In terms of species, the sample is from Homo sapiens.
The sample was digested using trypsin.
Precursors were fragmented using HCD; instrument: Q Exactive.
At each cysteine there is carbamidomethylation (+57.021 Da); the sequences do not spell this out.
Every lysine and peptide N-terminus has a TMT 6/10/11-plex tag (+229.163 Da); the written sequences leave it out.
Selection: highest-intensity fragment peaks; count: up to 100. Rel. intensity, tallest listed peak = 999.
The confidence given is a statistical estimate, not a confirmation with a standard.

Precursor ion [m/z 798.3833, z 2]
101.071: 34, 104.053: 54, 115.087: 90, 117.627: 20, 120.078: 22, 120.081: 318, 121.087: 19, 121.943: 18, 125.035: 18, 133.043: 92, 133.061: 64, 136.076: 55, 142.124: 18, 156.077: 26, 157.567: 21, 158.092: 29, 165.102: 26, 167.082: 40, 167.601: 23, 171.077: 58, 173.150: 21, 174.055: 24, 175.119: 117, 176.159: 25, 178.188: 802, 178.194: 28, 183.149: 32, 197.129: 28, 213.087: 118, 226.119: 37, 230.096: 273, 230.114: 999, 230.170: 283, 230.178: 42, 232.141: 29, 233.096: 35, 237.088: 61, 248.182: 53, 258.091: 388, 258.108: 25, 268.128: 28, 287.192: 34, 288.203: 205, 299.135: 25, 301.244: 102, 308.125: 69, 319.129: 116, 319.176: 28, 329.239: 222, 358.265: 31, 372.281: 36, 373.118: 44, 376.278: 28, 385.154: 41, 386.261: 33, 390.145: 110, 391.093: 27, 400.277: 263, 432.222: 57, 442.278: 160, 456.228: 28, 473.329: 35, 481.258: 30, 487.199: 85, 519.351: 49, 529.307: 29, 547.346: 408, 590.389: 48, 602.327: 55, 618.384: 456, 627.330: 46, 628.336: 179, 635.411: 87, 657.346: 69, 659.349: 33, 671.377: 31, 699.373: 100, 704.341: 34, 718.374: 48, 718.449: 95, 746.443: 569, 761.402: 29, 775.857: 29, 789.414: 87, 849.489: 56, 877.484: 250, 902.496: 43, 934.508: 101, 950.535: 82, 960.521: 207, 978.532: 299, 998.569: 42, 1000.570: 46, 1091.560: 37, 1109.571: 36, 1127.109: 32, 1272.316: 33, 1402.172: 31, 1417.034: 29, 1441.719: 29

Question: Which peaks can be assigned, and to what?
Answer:
mz,ion
133.061,y1
230.114,y2
390.145,y3
487.199,y4
329.239,b1
400.277,b2
547.346,b3
618.384,b4
746.443,b5
877.484,b6
978.532,b7
1109.571,b8
213.087,y2-NH3
373.118,y3-NH3
960.521,b7-H2O
1091.560,b8-H2O
301.244,a1
372.281,a2
519.351,a3
590.389,a4
718.449,a5
849.489,a6
950.535,a7
230.096,int. PC-CO
233.096,int. MT
258.091,int. PC
101.071,Q immonium
104.053,M immonium
120.081,F immonium
133.043,C(cam) immonium
230.170,tag ion

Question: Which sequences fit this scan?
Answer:
- VAFAQMTMPCPN: 0.99

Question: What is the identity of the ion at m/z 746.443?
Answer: The peak at m/z 746.443 belongs to b5, i.e. the first 5 residues (VAFAQ), charge 1+.

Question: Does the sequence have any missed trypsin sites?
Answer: None.

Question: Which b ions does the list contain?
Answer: b1, b2, b3, b4, b5, b6, b7 and b8.

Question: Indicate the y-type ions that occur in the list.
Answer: y1, y2, y3 and y4.